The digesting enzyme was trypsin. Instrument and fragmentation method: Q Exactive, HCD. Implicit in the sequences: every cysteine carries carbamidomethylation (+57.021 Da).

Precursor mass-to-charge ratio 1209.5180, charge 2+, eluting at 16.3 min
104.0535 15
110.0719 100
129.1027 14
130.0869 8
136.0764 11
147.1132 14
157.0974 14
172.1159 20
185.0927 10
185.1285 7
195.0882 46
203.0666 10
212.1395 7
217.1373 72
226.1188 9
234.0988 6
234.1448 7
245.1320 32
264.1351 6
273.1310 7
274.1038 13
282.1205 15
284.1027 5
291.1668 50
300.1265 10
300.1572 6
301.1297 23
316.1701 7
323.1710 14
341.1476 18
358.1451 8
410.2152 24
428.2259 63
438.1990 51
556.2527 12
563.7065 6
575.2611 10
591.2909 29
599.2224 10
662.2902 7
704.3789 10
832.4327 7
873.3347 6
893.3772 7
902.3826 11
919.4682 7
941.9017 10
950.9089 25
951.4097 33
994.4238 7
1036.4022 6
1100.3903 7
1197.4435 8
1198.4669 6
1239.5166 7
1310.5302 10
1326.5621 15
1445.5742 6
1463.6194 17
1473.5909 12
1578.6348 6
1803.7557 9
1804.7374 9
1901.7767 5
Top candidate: MLADSPPQDHSCCSGALYHGSK 99%
Modified residues: only the fixed ones; Elemental formula: C99H152N30O35S3; Precursor error: +0.7 ppm; Share of listed intensity explained: 83%; Bond coverage: 17 of 21; Precursor neutral mass: 2417.021 Da
Peak assignments:
104.0535 15 M immonium
110.0719 100 H immonium
129.1027 14 y1-H2O
130.0869 8 y1-NH3
136.0764 11 Y immonium
147.1132 14 y1
157.0974 14 internal SP-CO
172.1159 20 ?
185.0927 10 internal SP
185.1285 7 internal LA
195.0882 46 internal HG
203.0666 10 internal DS
212.1395 7 ?
217.1373 72 a2
226.1188 9 internal PQ
234.0988 6 ?
234.1448 7 y2
245.1320 32 b2
264.1351 6 ?
273.1310 7 ?
274.1038 13 internal ADS
282.1205 15 internal HGS
284.1027 5 ?
291.1668 50 y3
300.1265 10 ?
300.1572 6 internal LAD
301.1297 23 internal YH
316.1701 7 b3
323.1710 14 internal PPQ
341.1476 18 internal PQD
358.1451 8 ?
410.2152 24 y4-H2O
428.2259 63 y4
438.1990 51 internal PPQD
556.2527 12 ?
563.7065 6 ?
575.2611 10 internal PPQDH
591.2909 29 y5
599.2224 10 ?
662.2902 7 internal PPQDHS
704.3789 10 y6
832.4327 7 y8
873.3347 6 ?
893.3772 7 y16-H2O++
902.3826 11 y16++
919.4682 7 y9
941.9017 10 y17-H2O++
950.9089 25 y17++
951.4097 33 y17++ isotope
994.4238 7 y18++
1036.4022 6 ?
1100.3903 7 ?
1197.4435 8 ?
1198.4669 6 ?
1239.5166 7 y11
1310.5302 10 ?
1326.5621 15 y12
1445.5742 6 ?
1463.6194 17 y13
1473.5909 12 ?
1578.6348 6 y14
1803.7557 9 y16
1804.7374 9 ?
1901.7767 5 ?